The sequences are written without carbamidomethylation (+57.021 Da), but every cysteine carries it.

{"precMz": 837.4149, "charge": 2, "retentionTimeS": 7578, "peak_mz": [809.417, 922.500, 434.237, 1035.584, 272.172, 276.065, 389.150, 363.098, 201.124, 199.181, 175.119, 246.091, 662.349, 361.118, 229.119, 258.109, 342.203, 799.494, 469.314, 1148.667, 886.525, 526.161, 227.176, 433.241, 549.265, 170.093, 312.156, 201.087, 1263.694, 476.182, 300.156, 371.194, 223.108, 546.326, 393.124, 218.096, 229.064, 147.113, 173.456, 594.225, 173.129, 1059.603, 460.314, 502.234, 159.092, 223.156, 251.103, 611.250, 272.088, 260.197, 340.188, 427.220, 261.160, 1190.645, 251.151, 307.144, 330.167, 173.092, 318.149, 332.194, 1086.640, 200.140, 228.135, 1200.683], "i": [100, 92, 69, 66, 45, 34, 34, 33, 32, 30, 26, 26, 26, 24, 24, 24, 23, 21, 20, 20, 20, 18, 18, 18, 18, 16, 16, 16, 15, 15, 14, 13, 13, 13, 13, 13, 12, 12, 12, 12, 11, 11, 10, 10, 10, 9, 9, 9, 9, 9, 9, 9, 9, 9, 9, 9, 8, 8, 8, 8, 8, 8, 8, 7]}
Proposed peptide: YSCDLLIFLDSATR
Confidence: firm, 99%
Elemental formula: C74H116N18O24S
Monoisotopic mass: 1672.8131 Da
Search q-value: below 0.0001
Precursor neutral mass: 1672.815 Da
Stretches of unproven order: Y1-S2, S11-T13
Assigned peaks: 175.119 [y1]; 223.108 [a2]; 251.103 [b2]; 342.203 [internal DLL]; 363.098 [internal SCD]; 389.150 [internal CDL]; 393.124 [b3-H2O]; 434.237 [y4]; 476.182 [internal SCDL]; 502.234 [internal CDLL]; 526.161 [b4]; 549.265 [y5]; 662.349 [y6]; 809.417 [y7]; 922.500 [y8]; 1035.584 [y9]; 1148.667 [y10]; 1263.694 [y11]
Apparently also in the isolation window: NMDLNSLSPLESLLK/2 at m/z 837.44, with 147.113 [y1]; 246.091 [b2]; 260.197 [y2]; 361.118 [b3]; 460.314 [y4]; 799.494 [y7]; 886.525 [y8]; 1086.640 [y10]; 1200.683 [y11]

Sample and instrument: The sample was taken from Fusobacterium nucleatum subsp. nucleatum ATCC 23726. Recorded for this sample: strain: ATCC 23726; material: cells; genome: NZ_CP028109.1. Protein digestion was performed with trypsin. Precursors were fragmented using HCD; instrument: Orbitrap Fusion.